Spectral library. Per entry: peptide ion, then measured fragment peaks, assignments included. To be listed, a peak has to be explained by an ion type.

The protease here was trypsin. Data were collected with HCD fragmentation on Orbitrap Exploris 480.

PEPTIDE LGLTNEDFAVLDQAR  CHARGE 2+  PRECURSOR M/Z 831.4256
'101.0710','376' <imm. Q>
'102.0546','198' <imm. E>
'120.0806','205' <imm. F>
'143.1181','242' <a2>
'171.1126','281' <b2>
'175.1193','457' <y1>
'246.1560','178' <y2>
'254.1498','182' <internal GLT-H2O>
'272.1610','408' <internal GLT>
'284.1970','159' <b3>
'374.2152','321' <y3>
'385.2455','293' <b4>
'489.2417','382' <y4>
'602.3216','766' <y5>
'701.3964','468' <y6>
'743.3485','170' <b7>
'772.4274','892' <y7>
'822.4214','174' <parent-H2O++>
'919.5045','712' <y8>
'961.4777','157' <b9>
'1034.5254','1000' <y9>
'1163.5649','559' <y10>
'1277.6108','764' <y11>
'1378.6539','256' <y12>
Match probability: 0.99

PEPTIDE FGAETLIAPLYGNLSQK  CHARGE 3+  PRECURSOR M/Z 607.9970
'101.0709','47' <imm. Q>
'102.0549','53' <imm. E>
'120.0807','350' <imm. F>
'129.0659','29' <internal GA>
'129.1022','149' <y1-H2O>
'130.0862','57' <y1-NH3>
'136.0756','531' <imm. Y>
'141.1025','48' <internal AP-CO>
'147.1130','154' <y1>
'157.1339','50' <internal IA-CO>
'169.0970','104' <internal AP>
'183.1490','482' <internal PL-CO>
'185.1284','37' <internal IA>
'187.1440','27' <internal TL-CO>
'197.1281','31' <internal TL-H2O>
'201.0869','32' <internal AE>
'201.1231','34' <internal LS>
'205.0963','87' <b2>
'211.1438','264' <internal PL>
'215.1390','65' <internal TL>
'257.1602','35' <y2-H2O>
'258.1451','73' <y2-NH3>
'275.1720','50' <y2>
'276.1346','67' <b3>
'282.1815','28' <internal IAP>
'344.1899','50' <y3-H2O>
'362.2032','179' <y3>
'374.2084','37' <internal PLY>
'475.2891','49' <y4>
'488.2130','81' <b5-H2O>
'506.2274','65' <b5>
'510.2794','338' <y9++>
'545.8000','53' <y10++>
'589.3309','95' <y5>
'591.3129','86' <a6>
'601.2988','283' <b6-H2O>
'619.3071','395' <b6>
'628.3497','30' <y6-H2O>
'629.3314','32' <y6-NH3>
'646.3521','631' <y6>
'704.3936','44' <a7>
'714.3848','95' <b7-H2O>
'732.3938','177' <b7>
'785.4118','89' <b8-H2O>
'792.3909','36' <y7-NH3>
'803.4302','202' <b8>
'809.4138','1000' <y7>
'900.4836','42' <b9>
'922.4987','303' <y8>
'1001.5482','30' <y9-H2O>
'1002.5322','43' <y9-NH3>
'1013.5696','45' <b10>
'1019.5504','640' <y9>
'1090.5939','127' <y10>
Match probability: 0.99

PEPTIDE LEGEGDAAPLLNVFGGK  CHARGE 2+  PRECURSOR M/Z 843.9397
'102.0552','28' <imm. E>
'120.0811','38' <imm. F>
'129.1021','36' <y1-H2O>
'147.1125','38' <y1>
'169.0976','21' <internal AP>
'183.1495','27' <internal PL-CO>
'187.0706','86' <internal EG>
'204.1344','25' <y2>
'211.1441','25' <internal PL>
'215.1388','208' <a2>
'243.1335','236' <b2>
'244.0923','67' <internal GEG>
'261.1554','128' <y3>
'298.1032','23' <internal EGE-H2O>
'300.1549','109' <b3>
'315.1299','25' <internal GDAA>
'316.1147','28' <internal EGE>
'359.1195','69' <internal GEGD>
'373.1360','23' <internal EGEG>
'408.2234','134' <y4>
'438.2711','26' <internal PLLN>
'507.2924','66' <y5>
'537.3404','42' <internal PLLNV>
'583.2302','33' <b6-H2O>
'601.2407','44' <b6>
'621.3351','108' <y6>
'644.2909','27' <a7>
'672.2773','41' <b7>
'684.4084','29' <internal PLLNVF>
'715.3295','35' <a8>
'725.3060','49' <b8-H2O>
'734.4242','80' <y7>
'743.3160','86' <b8>
'847.4998','24' <y8>
'927.5339','31' <y9-NH3>
'944.5560','1000' <y9>
'1015.5941','297' <y10>
'1086.6285','160' <y11>
'1201.6615','67' <y12>
'1258.6785','196' <y13>
'1387.7159','23' <y14>
'1444.7399','111' <y15>
Match probability: 0.99

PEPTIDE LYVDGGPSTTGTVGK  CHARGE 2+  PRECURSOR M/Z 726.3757
'129.1021','48' <y1-H2O>
'130.0861','24' <y1-NH3>
'136.0756','445' <imm. Y>
'147.1129','51' <y1>
'186.1237','23' <y2-H2O>
'187.1076','32' <y2-NH3>
'204.1341','154' <y2>
'215.1023','57' <internal VD>
'230.0767','23' <internal DGG>
'235.1440','102' <internal YV-CO>
'249.1594','1000' <a2>
'263.1384','53' <internal YV>
'272.1258','18' <internal VDG>
'277.1542','944' <b2>
'286.1403','30' <internal PST>
'303.2020','57' <y3>
'329.1444','31' <internal VDGG>
'343.1603','35' <internal GPST>
'376.2224','68' <b3>
'378.1652','55' <internal YVD>
'404.2483','25' <y4>
'424.2289','46' <y9++>
'461.2704','72' <y5>
'481.2479','23' <y11++>
'491.2498','49' <b4>
'538.7632','11' <y12++>
'548.2746','10' <b5>
'562.3204','95' <y6>
'577.2988','15' <a6>
'579.2917','11' <y13-H2O++>
'579.7917','15' <y13-H2O++ isotope>
'587.2826','10' <b6-H2O>
'588.2990','37' <y13++>
'605.2888','17' <b6>
'663.3662','71' <y7>
'669.8351','15' <y14++>
'670.3392','16' <y14++ isotope>
'750.4021','34' <y8>
'829.4412','19' <y9-H2O>
'847.4514','362' <y9>
'904.4730','187' <y10>
'943.4923','21' <y11-H2O>
'961.4941','434' <y11>
'1076.5211','739' <y12>
'1131.5370','10' <b12-H2O>
'1157.5834','48' <y13-H2O>
'1175.5898','511' <y13>
'1338.6477','33' <y14>
Match probability: 0.99